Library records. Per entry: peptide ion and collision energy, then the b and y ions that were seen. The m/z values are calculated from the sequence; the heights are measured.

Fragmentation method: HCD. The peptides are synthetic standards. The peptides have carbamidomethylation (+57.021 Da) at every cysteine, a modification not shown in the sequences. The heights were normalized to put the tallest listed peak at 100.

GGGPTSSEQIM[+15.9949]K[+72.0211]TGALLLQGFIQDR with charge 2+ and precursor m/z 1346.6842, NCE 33
(175.1190,55) = y_1,(290.1459,18) = y_2,(418.2045,29) = y_3,(457.2041,13) = b_6,(531.2885,29) = y_4,(678.3569,11) = y_5
(735.3784,82) = y_6,(863.4370,58) = y_7,(976.5211,79) = y_8,(1089.6051,59) = y_9,(1202.6892,37) = y_10,(1273.7263,16) = y_11
(1330.7478,100) = y_12,(1431.7954,85) = y_13,(1631.9115,31) = y_14,(1778.9469,19) = y_15

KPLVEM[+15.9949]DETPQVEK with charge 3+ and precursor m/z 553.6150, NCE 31
(147.1128,91) = y_1,(226.1550,21) = b_2,(276.1554,7) = y_2,(300.6712,31) = y_5^2,(339.2391,7) = b_3,(415.2098,27) = b_7^2
(438.3075,21) = b_4,(479.7311,8) = b_8^2,(530.2550,17) = b_9^2,(567.3501,23) = b_5,(600.3351,100) = y_5,(611.2688,2) = y_10^2
(642.8107,4) = b_11^2,(701.3828,42) = y_6,(714.3855,27) = b_6,(829.4124,27) = b_7,(830.4254,35) = y_7,(945.4524,8) = y_8
(958.4550,10) = b_8,(1059.5027,3) = b_9

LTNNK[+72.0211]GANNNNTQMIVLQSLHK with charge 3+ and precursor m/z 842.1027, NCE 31
(147.1128,26) = y_1,(215.1390,14) = b_2,(284.1717,30) = y_2,(329.1819,11) = b_3,(386.2034,9) = b_7^2,(397.2558,18) = y_3
(412.7531,2) = y_7^2,(443.2249,20) = b_4,(469.2951,4) = y_8^2,(484.2878,43) = y_4,(534.8154,4) = y_9^2,(557.2678,7) = b_10^2
(598.8446,1) = y_10^2,(612.3464,46) = y_5,(614.2892,8) = b_11^2,(643.3409,38) = b_5,(664.8131,19) = b_12^2,(700.3624,2) = b_6
(706.3900,1) = y_12^2,(725.4304,50) = y_6,(728.8424,4) = b_13^2,(763.4114,4) = y_13^2,(771.3995,8) = b_7,(820.4329,13) = y_14^2
(824.4988,100) = y_7,(877.4543,2) = y_15^2,(885.4424,11) = b_8,(937.5829,46) = y_8,(941.4836,9) = y_17^2,(999.4854,12) = b_9
(1041.5416,1) = y_18^2,(1068.6234,36) = y_9,(1196.6820,27) = y_10,(1227.5713,4) = b_11,(1297.7296,7) = y_11,(1328.6189,1) = b_12
(1411.7726,7) = y_12,(1525.8156,2) = y_13,(1587.7180,3) = b_14